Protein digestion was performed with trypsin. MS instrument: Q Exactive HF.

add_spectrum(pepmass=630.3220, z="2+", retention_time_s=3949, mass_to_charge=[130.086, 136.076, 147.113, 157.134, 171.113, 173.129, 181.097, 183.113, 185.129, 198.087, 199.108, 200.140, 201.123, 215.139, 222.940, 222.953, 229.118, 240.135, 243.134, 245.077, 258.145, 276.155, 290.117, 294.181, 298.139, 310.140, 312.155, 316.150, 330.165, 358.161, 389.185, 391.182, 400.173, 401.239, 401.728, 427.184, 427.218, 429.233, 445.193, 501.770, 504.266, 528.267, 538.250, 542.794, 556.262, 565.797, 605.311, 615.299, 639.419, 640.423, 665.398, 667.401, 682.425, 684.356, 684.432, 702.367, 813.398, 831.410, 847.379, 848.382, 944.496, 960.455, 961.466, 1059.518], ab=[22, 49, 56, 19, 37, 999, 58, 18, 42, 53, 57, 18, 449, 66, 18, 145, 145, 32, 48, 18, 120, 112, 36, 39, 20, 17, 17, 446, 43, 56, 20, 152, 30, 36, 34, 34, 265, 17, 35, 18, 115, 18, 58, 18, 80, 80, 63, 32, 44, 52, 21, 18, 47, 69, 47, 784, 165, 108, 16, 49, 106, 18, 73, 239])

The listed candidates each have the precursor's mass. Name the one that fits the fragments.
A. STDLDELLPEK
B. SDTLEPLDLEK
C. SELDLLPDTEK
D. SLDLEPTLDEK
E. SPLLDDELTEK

Selected: D, SLDLEPTLDEK.

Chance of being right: 99%
Annotated peaks:
* 147.113 = y1 +K
* 276.155 = y2 +E
* 391.182 = y3 +D
* 504.266 = y4 +L
* 605.311 = y5 +T
* 702.367 = y6 +P
* 831.410 = y7 +E
* 944.496 = y8 +L
* 1059.518 = y9 +D
* 201.123 = b2 +SL
* 316.150 = b3 +D
* 429.233 = b4 +L
* 130.086 = y1-NH3
* 258.145 = y2-H2O
* 684.356 = y6-H2O
* 813.398 = y7-H2O
* 183.113 = b2-H2O
* 298.139 = b3-H2O
* 173.129 = a2
* 401.239 = a4
* 171.113 = internal-PT-CO
* 181.097 = internal-PT-H2O
* 199.108 = internal-PT
* 215.139 = internal-TL
* 229.118 = internal-LD
* 243.134 = internal-LE
* 245.077 = internal-DE
* 312.155 = internal-TLD-H2O
* 330.165 = internal-TLD
* 358.161 = internal-DLE
* 427.218 = internal-PTLD
* 556.262 = internal-PTLDE